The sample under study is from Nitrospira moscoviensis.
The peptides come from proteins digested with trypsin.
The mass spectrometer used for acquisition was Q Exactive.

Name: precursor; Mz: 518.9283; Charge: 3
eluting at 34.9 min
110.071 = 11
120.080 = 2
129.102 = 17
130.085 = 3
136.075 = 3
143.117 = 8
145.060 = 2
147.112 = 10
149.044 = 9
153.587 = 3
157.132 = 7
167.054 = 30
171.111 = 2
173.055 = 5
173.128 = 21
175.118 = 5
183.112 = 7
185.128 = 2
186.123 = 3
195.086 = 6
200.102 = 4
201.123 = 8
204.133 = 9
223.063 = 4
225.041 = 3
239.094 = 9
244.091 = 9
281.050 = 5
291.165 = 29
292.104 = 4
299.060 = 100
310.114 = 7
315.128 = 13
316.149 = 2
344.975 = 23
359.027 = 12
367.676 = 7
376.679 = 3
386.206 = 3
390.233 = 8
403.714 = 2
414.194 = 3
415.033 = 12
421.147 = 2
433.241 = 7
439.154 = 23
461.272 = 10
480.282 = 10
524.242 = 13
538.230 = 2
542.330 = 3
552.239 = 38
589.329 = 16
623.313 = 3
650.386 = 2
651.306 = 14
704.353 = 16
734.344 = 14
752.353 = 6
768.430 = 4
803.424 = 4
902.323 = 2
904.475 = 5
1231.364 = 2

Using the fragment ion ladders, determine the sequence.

The 3+ precursor ion, m/z 518.9283, has neutral mass 1553.763 Da.

y ladder (C-terminus first), start = water + proton (19.018):
y1 147.112: +128.094 = K
y2 204.133: +57.021 = G
y3 291.165: +87.032 = S
y4 390.233: +99.068 = V
y5 461.272: +71.039 = A
y(n) 589.329: +128.057 = perhaps Q, or A + G (order unknown)
y(n) 704.353: +115.024 = D
y(n) 803.424: +99.071 = V
y(n) 904.475: +101.051 = T
How far from the last y ion to MH+? 650.30 = unidentified residues

b ions read from the N-terminal end; the starting point is a proton (1.007):
b2 195.086: +194.079 = perhaps G + H (order unknown)
b3 310.114: +115.028 = D
b4 439.154: +129.040 = E
b5 552.239: +113.085 = L/I
b6 651.306: +99.067 = V
b7 752.353: +101.047 = T

These singly charged ions give only part of the sequence: [194.079 Da]DELVTVD[128.057 Da]AVSGK. Read L as L or I.

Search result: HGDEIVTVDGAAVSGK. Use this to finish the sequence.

Gap 194.079 -> HG (194.080)
Gap 128.057 -> GA (128.059)
Total: 1553.769 Da calculated, 1553.763 Da from the precursor.

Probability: 99%
Peak identities: {"552.24": "b5", "291.17": "y3", "439.15": "b4", "129.10": "y1-H2O", "704.35": "y8", "589.33": "y7", "651.31": "b6", "734.34": "b7-H2O", "315.13": "internal DGAA", "524.24": "a5", "110.07": "H immonium", "147.11": "y1", "461.27": "y5", "204.13": "y2", "244.09": "internal DGA", "390.23": "y4", "310.11": "b3", "367.68": "b7-H2O 2+", "195.09": "b2", "752.35": "b7", "904.48": "y10", "200.10": "internal GAA", "292.10": "b3-H2O", "803.42": "y9", "130.09": "y1-NH3", "623.31": "a6", "186.12": "y2-H2O", "376.68": "b7 2+", "316.15": "internal TVD", "421.15": "b4-H2O"}